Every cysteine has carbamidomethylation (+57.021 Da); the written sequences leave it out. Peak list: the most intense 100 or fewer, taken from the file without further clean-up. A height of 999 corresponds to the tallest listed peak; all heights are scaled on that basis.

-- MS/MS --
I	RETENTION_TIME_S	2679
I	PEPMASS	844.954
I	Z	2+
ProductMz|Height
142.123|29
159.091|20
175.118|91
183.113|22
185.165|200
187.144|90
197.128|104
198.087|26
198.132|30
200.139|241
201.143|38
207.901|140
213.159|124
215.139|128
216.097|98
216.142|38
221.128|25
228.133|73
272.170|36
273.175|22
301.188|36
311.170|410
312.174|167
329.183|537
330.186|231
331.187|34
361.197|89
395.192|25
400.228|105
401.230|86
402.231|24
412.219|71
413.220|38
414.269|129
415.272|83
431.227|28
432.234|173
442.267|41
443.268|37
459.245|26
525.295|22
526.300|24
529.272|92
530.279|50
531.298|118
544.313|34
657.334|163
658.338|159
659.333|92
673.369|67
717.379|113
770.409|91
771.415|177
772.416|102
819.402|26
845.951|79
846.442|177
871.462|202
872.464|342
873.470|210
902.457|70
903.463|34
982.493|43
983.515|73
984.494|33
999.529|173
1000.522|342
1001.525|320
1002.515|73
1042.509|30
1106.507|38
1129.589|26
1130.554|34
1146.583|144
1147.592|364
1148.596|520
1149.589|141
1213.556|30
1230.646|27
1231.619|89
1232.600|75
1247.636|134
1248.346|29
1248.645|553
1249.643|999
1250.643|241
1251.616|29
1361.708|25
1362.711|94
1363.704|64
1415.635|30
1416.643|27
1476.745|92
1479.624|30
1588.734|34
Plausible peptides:
- LTNITFQTIQEAGPR (very high)
Elemental formula: C74H121N21O24
Monoisotopic mass: 1687.8893 Da
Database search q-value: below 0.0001
Protein match: Glycine/betaine ABC transporter periplasmic protein (RAM_02250, A0A9R0NQU1)
Location: 192-206
Taxon: Amycolatopsis mediterranei
Residues whose order the peaks leave open: L1-T2, A12-G13
Matched peaks:
y1 175.12
y2 272.17
y4 400.23
y5 529.27
y6 657.33
y7 770.41
y8 871.46
y9 999.53
y10 1146.58
y11 1247.64
b2 215.14
b3 329.18
b4 442.27
y9-NH3 982.49
b2-H2O 197.13
b3-H2O 311.17
b5-H2O 525.30
b8-NH3 902.46
a2 187.14
a3 301.19
a4 414.27
b2-H2O M+1 198.13
b2 M+1 216.14
b3-H2O M+1 312.17
b3 M+1 330.19
b3 M+2 331.19
y5 M+1 530.28
b8-NH3 M+1 903.46

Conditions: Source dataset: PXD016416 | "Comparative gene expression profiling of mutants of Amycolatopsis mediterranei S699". The sample originates from Amycolatopsis mediterranei S699. The digesting enzyme was trypsin. Instrument = Q Exactive.